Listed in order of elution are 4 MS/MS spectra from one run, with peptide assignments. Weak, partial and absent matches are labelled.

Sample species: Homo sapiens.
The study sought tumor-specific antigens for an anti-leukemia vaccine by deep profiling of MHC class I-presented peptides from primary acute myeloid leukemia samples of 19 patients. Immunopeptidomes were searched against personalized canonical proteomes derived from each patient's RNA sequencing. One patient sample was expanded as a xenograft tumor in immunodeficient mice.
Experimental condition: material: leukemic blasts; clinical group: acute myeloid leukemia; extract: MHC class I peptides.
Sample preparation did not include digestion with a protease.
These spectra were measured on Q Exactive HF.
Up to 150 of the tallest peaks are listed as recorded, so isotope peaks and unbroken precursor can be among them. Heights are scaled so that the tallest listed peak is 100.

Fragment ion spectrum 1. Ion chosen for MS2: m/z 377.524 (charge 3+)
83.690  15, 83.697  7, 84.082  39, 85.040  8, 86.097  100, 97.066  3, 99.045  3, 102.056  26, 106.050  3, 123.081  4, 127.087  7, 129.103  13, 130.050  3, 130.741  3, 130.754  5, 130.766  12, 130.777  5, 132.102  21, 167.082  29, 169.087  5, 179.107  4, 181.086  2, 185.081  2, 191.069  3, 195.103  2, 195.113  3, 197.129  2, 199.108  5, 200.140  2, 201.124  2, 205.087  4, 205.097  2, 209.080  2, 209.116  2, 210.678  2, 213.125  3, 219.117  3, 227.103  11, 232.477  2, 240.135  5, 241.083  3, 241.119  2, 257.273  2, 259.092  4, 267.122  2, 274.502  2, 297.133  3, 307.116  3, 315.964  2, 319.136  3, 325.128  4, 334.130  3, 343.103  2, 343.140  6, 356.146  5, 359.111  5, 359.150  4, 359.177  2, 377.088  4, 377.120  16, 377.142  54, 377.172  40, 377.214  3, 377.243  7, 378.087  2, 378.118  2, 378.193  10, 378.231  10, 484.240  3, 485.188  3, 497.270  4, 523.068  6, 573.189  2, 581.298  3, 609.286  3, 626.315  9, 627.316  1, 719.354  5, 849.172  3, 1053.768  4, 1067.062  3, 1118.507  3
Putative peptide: unassigned

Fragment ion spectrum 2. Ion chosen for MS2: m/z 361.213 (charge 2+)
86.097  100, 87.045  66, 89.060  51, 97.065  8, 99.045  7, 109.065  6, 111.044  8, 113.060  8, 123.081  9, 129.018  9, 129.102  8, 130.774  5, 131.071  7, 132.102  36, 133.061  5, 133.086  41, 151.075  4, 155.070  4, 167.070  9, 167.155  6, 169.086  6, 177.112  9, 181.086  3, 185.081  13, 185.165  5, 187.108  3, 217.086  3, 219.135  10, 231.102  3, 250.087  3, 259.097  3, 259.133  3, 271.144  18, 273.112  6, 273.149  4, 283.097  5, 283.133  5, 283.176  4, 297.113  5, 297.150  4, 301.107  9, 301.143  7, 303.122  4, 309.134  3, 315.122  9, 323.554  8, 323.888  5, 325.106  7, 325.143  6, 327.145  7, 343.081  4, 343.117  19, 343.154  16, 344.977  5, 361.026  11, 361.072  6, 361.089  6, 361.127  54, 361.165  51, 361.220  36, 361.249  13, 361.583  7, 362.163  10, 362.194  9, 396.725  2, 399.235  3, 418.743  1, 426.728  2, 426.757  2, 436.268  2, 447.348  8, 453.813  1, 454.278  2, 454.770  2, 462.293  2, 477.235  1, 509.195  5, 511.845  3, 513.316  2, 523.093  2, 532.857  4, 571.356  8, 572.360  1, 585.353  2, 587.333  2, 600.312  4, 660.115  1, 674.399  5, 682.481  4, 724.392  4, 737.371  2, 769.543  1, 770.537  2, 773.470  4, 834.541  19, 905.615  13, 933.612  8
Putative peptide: no peptide assigned

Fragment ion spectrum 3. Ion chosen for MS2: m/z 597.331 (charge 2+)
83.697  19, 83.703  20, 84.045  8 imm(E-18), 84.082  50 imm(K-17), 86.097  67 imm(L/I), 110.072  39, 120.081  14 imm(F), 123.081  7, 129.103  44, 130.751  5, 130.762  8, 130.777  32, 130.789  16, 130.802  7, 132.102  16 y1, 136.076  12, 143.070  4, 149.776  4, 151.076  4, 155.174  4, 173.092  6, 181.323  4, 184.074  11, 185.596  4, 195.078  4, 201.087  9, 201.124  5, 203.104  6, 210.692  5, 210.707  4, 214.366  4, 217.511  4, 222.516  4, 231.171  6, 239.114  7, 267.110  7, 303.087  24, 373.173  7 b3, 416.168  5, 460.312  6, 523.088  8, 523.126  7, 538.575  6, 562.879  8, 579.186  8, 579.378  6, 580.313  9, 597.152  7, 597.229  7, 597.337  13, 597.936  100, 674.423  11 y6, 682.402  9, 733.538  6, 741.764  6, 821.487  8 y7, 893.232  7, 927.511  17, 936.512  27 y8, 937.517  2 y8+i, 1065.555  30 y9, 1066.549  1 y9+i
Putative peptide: KEDFLRATTL, probability 95%
Molecular formula: C53H88N14O17
Calculated monoisotopic mass: 1192.6452 Da
Source protein: Friend leukemia integration 1 transcription factor (FLI1, Q01543)

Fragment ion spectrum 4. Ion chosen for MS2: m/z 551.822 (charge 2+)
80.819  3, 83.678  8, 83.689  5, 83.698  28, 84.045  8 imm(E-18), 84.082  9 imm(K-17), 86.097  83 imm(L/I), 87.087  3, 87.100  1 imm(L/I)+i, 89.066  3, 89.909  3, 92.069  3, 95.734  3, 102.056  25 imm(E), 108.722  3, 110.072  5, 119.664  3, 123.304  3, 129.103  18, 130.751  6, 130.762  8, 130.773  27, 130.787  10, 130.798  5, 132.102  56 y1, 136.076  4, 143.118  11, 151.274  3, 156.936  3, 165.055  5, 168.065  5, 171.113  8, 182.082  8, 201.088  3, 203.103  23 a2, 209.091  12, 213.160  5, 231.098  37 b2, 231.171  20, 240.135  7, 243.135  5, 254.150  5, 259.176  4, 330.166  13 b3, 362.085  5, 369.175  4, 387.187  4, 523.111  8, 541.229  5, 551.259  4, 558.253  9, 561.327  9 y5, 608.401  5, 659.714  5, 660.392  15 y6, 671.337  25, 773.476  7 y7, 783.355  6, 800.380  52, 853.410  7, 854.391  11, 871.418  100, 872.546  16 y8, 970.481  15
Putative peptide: TEVLVTAEKL, probability 90%
Molecular formula: C49H87N11O17
Calculated monoisotopic mass: 1101.6281 Da
Source protein: Protein angel homolog 2 (ANGEL2, Q5VTE6)